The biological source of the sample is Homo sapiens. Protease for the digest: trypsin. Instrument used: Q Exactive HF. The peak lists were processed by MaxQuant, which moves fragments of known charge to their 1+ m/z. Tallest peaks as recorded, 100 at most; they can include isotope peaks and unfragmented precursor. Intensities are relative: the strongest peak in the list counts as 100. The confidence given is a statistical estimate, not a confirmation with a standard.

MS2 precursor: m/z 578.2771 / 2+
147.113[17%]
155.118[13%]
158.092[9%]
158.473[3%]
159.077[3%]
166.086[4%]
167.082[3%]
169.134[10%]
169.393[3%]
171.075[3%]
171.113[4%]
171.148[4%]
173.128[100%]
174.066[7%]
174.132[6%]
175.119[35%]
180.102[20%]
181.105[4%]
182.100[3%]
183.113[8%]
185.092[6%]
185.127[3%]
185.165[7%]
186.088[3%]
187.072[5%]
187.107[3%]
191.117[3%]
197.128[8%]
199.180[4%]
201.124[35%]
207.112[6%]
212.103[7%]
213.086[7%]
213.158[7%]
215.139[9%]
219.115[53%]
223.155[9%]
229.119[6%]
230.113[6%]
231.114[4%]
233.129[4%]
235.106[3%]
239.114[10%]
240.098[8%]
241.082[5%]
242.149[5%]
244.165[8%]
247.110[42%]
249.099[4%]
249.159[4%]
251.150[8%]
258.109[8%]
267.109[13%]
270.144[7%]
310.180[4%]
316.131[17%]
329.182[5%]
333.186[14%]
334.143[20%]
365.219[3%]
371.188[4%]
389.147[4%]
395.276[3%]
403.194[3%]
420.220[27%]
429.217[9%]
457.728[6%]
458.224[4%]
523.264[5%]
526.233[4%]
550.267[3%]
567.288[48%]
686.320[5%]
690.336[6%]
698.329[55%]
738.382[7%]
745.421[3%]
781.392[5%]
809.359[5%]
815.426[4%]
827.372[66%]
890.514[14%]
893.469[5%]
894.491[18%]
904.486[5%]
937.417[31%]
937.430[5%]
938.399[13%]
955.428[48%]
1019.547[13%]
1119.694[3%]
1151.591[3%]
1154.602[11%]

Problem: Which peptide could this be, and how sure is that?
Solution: SLQEMFSGTR
How sure: near certain, 99%

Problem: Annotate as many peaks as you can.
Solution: y1 (175.119) | y3 (333.186) | y4 (420.220) | y5 (567.288) | y6 (698.329) | y7 (827.372) | y8 (955.428) | b2 (201.124) | b3 (329.182) | b4 (458.224) | y1-17 (158.092) | y4-17 (403.194) | y5-17 (550.267) | y7-18 (809.359) | y8-18 (937.417) | y8-17 (938.399) | b2-18 (183.113) | a2 (173.128) | int GT (159.077) | int FS-28 (207.112) | int QE-28 (230.113) | int FS (235.106) | int QE-18 (240.098) | int LQ (242.149) | int QE (258.109) | int QEM (389.147) | a2 13C (174.132)

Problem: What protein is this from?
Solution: DNA-directed RNA polymerase, mitochondrial (POLRMT, O00411), residues 1039 to 1048.

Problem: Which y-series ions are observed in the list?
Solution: y1, y3, y4, y5, y6, y7 and y8.